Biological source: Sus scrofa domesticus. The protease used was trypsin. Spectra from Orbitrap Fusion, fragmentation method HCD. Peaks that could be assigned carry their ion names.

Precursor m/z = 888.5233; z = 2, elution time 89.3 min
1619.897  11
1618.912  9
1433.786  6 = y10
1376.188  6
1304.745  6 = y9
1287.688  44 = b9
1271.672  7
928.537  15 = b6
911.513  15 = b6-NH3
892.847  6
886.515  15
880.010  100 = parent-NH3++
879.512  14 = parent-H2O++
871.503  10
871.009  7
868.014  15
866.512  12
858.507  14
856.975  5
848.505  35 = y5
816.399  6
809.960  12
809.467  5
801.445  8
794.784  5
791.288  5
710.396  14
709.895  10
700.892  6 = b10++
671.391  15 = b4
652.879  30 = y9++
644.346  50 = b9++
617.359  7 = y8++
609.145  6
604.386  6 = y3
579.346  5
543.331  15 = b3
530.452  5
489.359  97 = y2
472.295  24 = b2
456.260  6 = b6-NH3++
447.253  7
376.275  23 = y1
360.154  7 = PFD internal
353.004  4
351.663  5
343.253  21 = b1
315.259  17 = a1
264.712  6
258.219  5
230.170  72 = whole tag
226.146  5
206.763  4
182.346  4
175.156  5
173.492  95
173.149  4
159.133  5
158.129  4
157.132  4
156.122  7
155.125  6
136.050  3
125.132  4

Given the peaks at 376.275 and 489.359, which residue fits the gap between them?
A difference of 113.084 is observed; it matches leucine or isoleucine (L/I), residue mass 113.084.

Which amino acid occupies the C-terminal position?
Lysine [K].

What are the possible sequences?
[+229.1629]-LEAQTRPFDLK[+229.1629]
Certainty: 99%
Alternative assignments: nothing close